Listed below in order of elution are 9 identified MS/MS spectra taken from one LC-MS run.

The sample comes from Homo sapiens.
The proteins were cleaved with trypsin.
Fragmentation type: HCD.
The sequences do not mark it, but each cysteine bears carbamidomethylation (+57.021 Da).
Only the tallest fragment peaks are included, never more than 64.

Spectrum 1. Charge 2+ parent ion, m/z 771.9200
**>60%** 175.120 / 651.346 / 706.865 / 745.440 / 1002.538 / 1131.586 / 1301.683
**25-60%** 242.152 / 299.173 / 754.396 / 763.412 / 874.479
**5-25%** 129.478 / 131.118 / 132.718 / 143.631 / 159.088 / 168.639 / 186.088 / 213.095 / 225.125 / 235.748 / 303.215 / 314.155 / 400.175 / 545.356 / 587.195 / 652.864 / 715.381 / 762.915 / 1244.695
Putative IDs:
#1 LQGLEQEAENKKR [very strong, 99%]
Ions assigned:
651.346 y11^2+
1131.586 y9
1301.683 y11
175.120 y1
1002.538 y8
706.865 y12-17^2+
745.440 y6
763.412 parent-17^2+
299.173 b3
242.152 b2
874.479 y7
762.915 parent-18^2+
715.381 y12^2+
225.125 b2-17
545.356 y4
186.088 int. QG
303.215 y2

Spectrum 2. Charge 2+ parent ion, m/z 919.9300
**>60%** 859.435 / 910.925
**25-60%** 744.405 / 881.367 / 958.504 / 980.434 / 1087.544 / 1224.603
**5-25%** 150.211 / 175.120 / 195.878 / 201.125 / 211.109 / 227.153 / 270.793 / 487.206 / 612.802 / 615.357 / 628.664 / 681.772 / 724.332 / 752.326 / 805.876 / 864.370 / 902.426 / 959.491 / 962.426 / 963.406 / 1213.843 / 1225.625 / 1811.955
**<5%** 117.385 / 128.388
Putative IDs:
#1 EVEEQHEVN(+0.98)EQLQAR [strong, 90%]
Ions assigned:
859.435 y7
910.925 parent-18^2+
958.504 y8
1087.544 y9
1224.603 y10
744.405 y6
980.434 b8
881.367 b7
612.802 y10^2+
962.426 b8-18
752.326 b6
805.876 y13^2+
724.332 b12-18^2+
615.357 y5
487.206 b4
175.120 y1
963.406 b8-17
201.125 a2
211.109 b2-18

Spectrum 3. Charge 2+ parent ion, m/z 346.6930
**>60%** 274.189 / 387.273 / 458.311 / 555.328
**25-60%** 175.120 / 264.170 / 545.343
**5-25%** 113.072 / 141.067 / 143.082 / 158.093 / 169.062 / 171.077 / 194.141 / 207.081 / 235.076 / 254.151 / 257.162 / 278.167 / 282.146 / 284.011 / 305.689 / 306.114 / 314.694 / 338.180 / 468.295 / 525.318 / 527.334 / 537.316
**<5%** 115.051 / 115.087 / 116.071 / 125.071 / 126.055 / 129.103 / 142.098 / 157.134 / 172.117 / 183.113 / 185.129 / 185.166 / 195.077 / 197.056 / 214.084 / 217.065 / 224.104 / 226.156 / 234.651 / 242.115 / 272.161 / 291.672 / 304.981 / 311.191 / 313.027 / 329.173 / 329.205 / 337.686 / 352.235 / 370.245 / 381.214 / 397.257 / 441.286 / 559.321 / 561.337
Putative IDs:
#1 M(+15.99)SALVR [very strong, 98%]
Ions assigned:
387.273 y3
274.189 y2
458.311 y4
175.120 y1
545.343 y5
264.170 y5-18^2+
314.694 parent-64^2+
235.076 b2
207.081 a2
257.162 y2-17
338.180 parent-17^2+
254.151 int. SAL-18
527.334 y5-18
158.093 y1-17
306.114 b3
171.077 b2-64
337.686 parent-18^2+
185.129 int. AL
370.245 y3-17
272.161 int. SAL
441.286 y4-17
157.134 int. AL-28
242.115 b3-64
217.065 b2-18

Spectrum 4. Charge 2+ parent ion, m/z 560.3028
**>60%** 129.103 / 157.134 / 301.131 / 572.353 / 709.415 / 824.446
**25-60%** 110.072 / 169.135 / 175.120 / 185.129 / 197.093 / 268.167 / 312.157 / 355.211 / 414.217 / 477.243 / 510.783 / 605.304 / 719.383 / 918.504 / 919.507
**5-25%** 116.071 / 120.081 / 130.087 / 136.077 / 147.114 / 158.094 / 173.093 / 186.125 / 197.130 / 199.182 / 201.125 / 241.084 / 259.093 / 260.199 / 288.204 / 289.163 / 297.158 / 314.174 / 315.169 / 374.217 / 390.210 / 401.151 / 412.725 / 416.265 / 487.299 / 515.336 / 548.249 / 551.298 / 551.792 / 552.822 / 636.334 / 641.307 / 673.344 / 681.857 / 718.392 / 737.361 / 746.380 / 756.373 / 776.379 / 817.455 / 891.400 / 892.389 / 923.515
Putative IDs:
#1 (+42.01)-GPVDHGVQIR [very strong, 99%]
Ions assigned:
709.415 y6
572.353 y5
824.446 y7
175.120 y1
510.783 y9^2+
197.093 b2
312.157 int. PVD
110.072 imm. H
355.211 y6^2+
605.304 int. PVDHGV
268.167 a3
412.725 y7^2+
416.265 y3
515.336 y4
551.298 parent-18^2+
548.249 b5
288.204 y2
158.094 y1-17
923.515 y8
551.792 parent-17^2+

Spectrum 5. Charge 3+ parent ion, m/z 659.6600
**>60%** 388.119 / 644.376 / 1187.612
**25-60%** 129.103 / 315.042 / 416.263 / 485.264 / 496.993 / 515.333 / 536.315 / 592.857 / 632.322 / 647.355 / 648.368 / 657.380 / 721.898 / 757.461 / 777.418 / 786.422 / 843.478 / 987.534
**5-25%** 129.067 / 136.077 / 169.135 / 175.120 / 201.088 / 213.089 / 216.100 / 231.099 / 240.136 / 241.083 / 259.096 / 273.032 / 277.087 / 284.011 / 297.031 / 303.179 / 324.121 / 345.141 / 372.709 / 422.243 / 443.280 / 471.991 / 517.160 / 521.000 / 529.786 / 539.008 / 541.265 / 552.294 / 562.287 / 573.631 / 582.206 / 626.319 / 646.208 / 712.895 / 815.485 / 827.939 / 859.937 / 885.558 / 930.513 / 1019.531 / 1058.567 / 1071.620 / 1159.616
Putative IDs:
#1 EEM(+15.99)EEELGEKIEVLQR [very strong, 99%]
Ions assigned:
644.376 y5
388.119 b3-18
757.461 y6
786.422 y13^2+
721.898 y12^2+
536.315 y9^2+
657.380 y11^2+
777.418 y13-18^2+
515.333 y4
592.857 y10^2+
648.368 y11-18^2+
416.263 y3
885.558 y7
175.120 y1
241.083 b2-18
277.087 int. EM(+15.99)
859.937 y14^2+
1071.620 y9
712.895 y12-18^2+
517.160 b4-18
231.099 a2
259.096 b2
443.280 y7^2+
827.939 y14-64^2+
303.179 y2
573.631 y14^3+
646.208 b5-18

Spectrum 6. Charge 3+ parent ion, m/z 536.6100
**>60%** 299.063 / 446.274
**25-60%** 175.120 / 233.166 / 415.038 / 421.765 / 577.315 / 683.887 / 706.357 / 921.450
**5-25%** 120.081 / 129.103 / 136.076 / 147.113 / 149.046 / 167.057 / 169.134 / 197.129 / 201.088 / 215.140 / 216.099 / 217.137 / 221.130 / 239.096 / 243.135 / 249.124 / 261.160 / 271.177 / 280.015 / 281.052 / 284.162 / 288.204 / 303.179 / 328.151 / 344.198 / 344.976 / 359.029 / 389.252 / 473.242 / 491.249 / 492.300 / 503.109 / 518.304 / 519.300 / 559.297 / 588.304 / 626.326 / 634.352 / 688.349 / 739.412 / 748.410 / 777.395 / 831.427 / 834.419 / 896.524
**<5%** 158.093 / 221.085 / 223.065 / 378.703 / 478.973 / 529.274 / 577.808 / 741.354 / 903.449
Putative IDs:
#1 FITEPVSGAEMGTLR [very strong, 99%]
Ions assigned:
446.274 y4
577.315 y5
175.120 y1
921.450 y9
706.357 y6
233.166 a2
120.081 imm. F
834.419 y8
271.177 y2-17
169.134 int. PV-28
261.160 b2
215.140 int. IT
197.129 int. PV
344.198 b3-18
288.204 y2
491.249 b4
201.088 int. AE
328.151 int. TEP
473.242 b4-18
777.395 y7
688.349 y6-18
284.162 int. PVS
389.252 y3
588.304 b5
831.427 b8
216.099 int. SGA
158.093 y1-17

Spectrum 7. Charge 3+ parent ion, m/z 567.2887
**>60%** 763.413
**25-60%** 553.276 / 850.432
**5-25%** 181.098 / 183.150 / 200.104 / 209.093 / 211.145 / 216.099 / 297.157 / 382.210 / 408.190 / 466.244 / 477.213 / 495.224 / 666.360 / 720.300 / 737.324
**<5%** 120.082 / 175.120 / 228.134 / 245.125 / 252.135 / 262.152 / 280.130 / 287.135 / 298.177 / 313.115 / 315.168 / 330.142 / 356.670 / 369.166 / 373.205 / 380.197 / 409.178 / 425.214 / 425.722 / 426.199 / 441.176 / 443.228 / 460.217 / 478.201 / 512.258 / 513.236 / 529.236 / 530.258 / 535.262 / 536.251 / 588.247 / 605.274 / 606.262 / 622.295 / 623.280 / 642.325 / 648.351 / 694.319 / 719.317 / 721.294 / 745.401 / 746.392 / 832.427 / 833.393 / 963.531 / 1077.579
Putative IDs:
#1 (-17.03)-QPAQSQNLSPLSGFSR [very strong, 99%]
Ions assigned:
763.413 y7
553.276 y5
850.432 parent^2+
382.210 y7^2+
666.360 y6
737.324 b7
408.190 b4
183.150 int. PL-28
200.104 int. AQ
209.093 b2
466.244 y4
297.157 int. PAQ
495.224 b5
181.098 a2
211.145 int. PL
720.300 b7-17
216.099 int. QS
477.213 b5-18
745.401 y7-18
252.135 a3
330.142 int. SQN
443.228 int. SQNL
623.280 b6
380.197 a4
175.120 y1
373.205 y7-18^2+
120.082 imm. F
605.274 b6-18
719.317 b7-18
298.177 int. LSP
315.168 int. NLS
536.251 y5-17
245.125 y2-17
535.262 y5-18
1077.579 y10
287.135 int. AQS
262.152 y2
832.427 y8-18
963.531 y9
648.351 y6-18
228.134 int. NL
280.130 b3
425.722 y8^2+

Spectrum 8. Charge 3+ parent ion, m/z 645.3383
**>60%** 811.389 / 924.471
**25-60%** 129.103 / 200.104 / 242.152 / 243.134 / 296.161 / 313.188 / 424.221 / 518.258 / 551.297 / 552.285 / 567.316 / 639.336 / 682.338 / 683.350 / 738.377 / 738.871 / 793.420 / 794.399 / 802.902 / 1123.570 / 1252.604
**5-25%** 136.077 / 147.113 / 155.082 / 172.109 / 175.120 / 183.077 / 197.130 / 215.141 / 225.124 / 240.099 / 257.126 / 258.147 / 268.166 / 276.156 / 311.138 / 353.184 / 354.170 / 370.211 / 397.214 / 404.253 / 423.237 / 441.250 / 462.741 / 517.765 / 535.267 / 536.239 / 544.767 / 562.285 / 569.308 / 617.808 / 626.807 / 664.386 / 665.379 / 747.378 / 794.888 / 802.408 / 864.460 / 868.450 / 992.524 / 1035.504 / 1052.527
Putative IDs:
#1 QALQQLQ(+0.98)AQLEDYKEK [very strong, 99%]
Ions assigned:
811.389 y6
924.471 y7
683.350 y11^2+
551.297 b5-18
793.420 b7-18
567.316 y4
738.871 y12-17^2+
200.104 b2
682.338 y5
129.103 y1-18
794.399 b7-17
1123.570 y9
802.902 y13-17^2+
313.188 b3
242.152 int. LQ
639.336 parent-18^3+
424.221 b4-17
518.258 y8-17^2+
296.161 b3-17
552.285 b5-17
738.377 y12-18^2+
243.134 int. LQ(+0.98)
1252.604 y10
276.156 y2
864.460 b8-18
1035.504 y8-17
664.386 b6-18
423.237 b4-18
992.524 b9-18
569.308 b5
172.109 a2
747.378 y12^2+
626.807 y10^2+
562.285 y9^2+
1052.527 y8
183.077 b2-17
404.253 y3
462.741 y7^2+
258.147 y2-18
147.113 y1
802.408 y13-18^2+
441.250 b4
370.211 int. LQQ
536.239 int. EDYK
215.141 int. LQ(+0.98)-28
517.765 y8-18^2+
136.077 imm. Y
617.808 y10-18^2+
257.126 int. QQ

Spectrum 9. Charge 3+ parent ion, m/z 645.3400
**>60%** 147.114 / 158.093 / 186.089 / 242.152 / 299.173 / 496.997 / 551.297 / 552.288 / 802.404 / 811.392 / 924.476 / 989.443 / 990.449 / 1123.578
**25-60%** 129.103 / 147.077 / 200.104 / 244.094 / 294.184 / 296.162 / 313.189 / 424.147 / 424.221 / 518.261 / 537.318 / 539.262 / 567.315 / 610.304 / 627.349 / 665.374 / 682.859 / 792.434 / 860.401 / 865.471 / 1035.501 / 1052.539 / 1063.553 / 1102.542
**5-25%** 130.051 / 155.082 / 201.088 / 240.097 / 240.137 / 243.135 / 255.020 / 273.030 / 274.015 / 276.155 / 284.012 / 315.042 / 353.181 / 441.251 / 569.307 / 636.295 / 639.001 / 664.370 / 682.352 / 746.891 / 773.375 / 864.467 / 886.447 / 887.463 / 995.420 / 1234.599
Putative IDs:
#1 QALQQLQAQLEDYKEK via the M+1 peak [strong, 90%]
Ions assigned:
811.392 y6
242.152 int. LQ
1123.578 y9
924.476 y7
551.297 b5-18
802.404 y13-17^2+
147.114 y1
552.288 b5-17
129.103 y1-18
1052.539 y8
200.104 b2
682.859 y11^2+
313.189 b3
424.221 b4-17
792.434 b7-18
1035.501 y8-17
296.162 b3-17
865.471 b8-17 isotope
567.315 y4
518.261 y8-17^2+
665.374 b6-17
664.370 b6-18
682.352 y5
864.467 b8-17
746.891 y12^2+
639.001 parent-18^3+
1234.599 y10-17
276.155 y2
243.135 int. LE
569.307 b5
441.251 b4